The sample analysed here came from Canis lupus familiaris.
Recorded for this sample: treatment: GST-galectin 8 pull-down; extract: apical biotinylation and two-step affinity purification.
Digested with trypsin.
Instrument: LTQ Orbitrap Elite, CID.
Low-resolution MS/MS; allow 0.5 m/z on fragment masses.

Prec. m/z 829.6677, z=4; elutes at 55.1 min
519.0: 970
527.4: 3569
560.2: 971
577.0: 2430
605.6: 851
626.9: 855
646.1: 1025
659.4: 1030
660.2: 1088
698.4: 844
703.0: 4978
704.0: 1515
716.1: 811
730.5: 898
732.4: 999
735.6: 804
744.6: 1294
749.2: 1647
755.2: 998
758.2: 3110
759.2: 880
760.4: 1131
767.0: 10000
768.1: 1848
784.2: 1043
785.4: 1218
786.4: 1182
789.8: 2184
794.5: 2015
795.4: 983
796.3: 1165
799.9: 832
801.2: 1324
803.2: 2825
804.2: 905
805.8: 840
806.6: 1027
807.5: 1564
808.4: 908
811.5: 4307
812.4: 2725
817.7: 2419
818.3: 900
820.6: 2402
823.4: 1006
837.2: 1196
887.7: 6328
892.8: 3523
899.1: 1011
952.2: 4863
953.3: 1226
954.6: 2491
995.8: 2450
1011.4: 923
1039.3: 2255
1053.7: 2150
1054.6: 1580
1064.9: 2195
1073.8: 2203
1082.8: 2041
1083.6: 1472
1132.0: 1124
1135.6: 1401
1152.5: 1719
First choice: (pyro)-QTEELNKQVVSSSEQLQSC(cam)QTEIIELRR
Conf.: good, 90%
Elemental formula: C137H231N41O52S
Precursor mass error: +0.1 ppm
Share of listed intensity explained: 41%
Bonds covered: 10 of 27
Residues the ladder does not order: Q1-N6, K7-Q8, Q15-L16, S18-R28
Assigned peaks: 767.0 [y12++]; 887.7 [y14++]; 703.0 [y11++]; 952.2 [y15++]; 527.4 [b9++]; 892.8 [b16++]; 954.6 [b8+]; 995.8 [y16++]; 577.0 [b10++]; 1039.3 [y17++]; 1053.7 [b9+]; 1082.8 [y18++]; 1054.6 [b9+ iso1]; 698.4 [b6+]